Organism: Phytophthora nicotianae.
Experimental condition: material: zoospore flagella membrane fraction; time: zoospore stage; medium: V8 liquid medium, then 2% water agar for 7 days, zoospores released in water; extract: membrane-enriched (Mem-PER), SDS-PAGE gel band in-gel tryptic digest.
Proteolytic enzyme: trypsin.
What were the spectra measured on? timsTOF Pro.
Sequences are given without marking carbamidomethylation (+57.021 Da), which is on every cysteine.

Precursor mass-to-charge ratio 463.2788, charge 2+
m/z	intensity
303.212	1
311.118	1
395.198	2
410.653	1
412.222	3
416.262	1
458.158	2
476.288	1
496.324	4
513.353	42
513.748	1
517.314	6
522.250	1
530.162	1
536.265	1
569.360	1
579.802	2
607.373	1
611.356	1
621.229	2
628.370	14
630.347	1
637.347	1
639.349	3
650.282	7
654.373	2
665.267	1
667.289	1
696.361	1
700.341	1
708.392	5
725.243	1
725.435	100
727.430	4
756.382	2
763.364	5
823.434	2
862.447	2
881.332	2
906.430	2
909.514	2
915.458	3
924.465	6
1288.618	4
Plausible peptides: {"SIPDPIKR": "95%"}
Modifications: none | Matched intensity: 68% | Observed mass: 924.543 Da
Peaks accounted for:
y6 725.435
y4 513.353
y5 628.370
y6-NH3 708.392
y4-NH3 496.324
b4-H2O 395.198
y5-NH3 611.356
y2 303.212